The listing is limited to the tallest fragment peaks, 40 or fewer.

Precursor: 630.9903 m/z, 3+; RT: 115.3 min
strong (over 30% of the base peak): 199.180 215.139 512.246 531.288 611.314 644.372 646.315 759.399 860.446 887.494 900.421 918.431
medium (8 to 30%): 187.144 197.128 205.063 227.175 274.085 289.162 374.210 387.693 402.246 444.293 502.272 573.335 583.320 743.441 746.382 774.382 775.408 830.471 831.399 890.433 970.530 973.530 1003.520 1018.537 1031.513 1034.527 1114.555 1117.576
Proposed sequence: REPEVYGSLTLDEINR, probability 0.99
Modified residues: none; Formula: C81H131N23O29; Calculated mass: 1889.9483 Da; Precursor mass error: +0.4 ppm; Share of listed intensity explained: 67%; Bond coverage: 11 of 15; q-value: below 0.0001; Protein match: 3-dehydroquinate dehydratase (aroQ, Q8KD64); Location: 21-36; Organism: Chlorobaculum tepidum; Residues the ladder does not order: R1-E4, N15-R16
Peak labels: 289.162 y2+, 402.246 y3+, 531.288 y4+, 646.315 y5+, 759.399 y6+, 860.446 y7+, 973.530 y8+, 1117.576 y10+, 512.246 b4+, 611.314 b5+, 774.382 b6+, 387.693 b6++, 831.399 b7+, 918.431 b8+, 1031.513 b9+, 900.421 b8-H2O+, 1114.555 b10-H2O+, 583.320 a5+, 746.382 a6+, 890.433 a8+, 1003.520 a9+, 187.144 int. LT-CO, 197.128 int. LT-H2O, 215.139 int. LT

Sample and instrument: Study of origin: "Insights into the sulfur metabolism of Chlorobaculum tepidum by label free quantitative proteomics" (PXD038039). organism=Chlorobaculum tepidum TLS. enzyme=trypsin. The fragments were produced by HCD.